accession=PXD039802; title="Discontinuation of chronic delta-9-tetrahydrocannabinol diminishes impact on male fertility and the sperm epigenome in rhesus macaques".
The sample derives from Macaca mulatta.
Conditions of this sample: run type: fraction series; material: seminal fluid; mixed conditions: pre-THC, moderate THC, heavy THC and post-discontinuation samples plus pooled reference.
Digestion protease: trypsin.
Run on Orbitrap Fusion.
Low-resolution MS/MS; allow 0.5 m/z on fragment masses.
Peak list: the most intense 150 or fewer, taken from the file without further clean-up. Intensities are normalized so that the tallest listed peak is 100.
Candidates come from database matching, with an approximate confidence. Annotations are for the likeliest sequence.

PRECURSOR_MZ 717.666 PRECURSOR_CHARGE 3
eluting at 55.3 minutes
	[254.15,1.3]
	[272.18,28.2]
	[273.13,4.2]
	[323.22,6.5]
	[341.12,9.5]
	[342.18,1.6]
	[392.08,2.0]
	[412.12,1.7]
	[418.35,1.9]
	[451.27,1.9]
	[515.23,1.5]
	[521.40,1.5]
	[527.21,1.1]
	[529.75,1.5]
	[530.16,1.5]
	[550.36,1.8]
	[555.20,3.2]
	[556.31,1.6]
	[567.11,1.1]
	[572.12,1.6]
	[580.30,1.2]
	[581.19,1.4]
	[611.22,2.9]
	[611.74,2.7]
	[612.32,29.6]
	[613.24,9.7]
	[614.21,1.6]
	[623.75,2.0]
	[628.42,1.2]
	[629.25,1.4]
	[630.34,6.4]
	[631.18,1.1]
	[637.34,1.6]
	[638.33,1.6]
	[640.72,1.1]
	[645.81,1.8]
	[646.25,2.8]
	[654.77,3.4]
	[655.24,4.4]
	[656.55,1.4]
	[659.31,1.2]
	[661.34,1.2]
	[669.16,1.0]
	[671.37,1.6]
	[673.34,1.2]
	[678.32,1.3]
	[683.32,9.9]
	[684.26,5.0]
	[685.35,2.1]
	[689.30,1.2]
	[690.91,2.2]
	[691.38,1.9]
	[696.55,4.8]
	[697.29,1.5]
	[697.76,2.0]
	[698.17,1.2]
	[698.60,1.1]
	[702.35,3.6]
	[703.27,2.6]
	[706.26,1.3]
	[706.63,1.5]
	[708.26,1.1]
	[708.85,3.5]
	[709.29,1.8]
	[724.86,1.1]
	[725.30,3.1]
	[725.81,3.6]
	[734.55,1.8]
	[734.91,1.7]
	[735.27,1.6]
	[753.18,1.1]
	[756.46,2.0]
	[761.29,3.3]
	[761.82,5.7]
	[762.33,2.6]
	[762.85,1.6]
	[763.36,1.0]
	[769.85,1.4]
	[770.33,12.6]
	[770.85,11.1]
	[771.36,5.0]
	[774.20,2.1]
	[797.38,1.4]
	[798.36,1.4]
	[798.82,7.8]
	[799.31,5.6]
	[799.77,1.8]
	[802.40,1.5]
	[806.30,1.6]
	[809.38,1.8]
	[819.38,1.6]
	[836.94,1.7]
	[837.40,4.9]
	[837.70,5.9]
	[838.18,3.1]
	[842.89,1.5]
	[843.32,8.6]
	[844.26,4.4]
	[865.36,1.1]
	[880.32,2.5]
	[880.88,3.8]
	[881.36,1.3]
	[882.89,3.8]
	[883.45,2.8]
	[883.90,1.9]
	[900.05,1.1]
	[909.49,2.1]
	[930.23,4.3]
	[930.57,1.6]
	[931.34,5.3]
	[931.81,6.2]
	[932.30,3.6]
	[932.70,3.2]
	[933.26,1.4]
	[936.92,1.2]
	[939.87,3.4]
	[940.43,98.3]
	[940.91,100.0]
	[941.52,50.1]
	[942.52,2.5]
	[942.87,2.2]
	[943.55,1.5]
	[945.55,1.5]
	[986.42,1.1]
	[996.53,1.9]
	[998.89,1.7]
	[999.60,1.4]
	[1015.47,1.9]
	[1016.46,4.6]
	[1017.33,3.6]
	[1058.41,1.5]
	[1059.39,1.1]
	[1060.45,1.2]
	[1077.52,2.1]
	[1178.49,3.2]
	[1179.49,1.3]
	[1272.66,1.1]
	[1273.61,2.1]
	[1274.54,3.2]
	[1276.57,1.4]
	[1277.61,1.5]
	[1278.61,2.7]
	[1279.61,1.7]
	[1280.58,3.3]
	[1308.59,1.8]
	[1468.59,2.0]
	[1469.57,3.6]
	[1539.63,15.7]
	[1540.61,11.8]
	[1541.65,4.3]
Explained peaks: 272.18 -> y2+ +PR | 612.32 -> y6+ | 683.32 -> y7+ +A | 843.32 -> y8+ +C(cam) | 654.77 -> b8++ | 1468.59 -> b9+ +C(cam) | 1539.63 -> b10+ +A | 770.33 -> b10++ | 882.89 -> b13++ +PGA | 940.43 -> b14++ +D | 1274.54 -> y12-H2O+ | 725.81 -> b9-H2O++ | 761.29 -> b10-H2O++ | 613.24 -> y6+ M+1 | 684.26 -> y7+ M+1 | 844.26 -> y8+ M+1 | 1540.61 -> b10+ M+1
Peptide candidates:
1) (tmtpro)-FDEYFSQSC(cam)APGADPR: 0.90
Monoisotopic mass: 2149.9700 Da
Share of listed intensity explained: 35%
Backbone bonds with an ion: 5 of 15
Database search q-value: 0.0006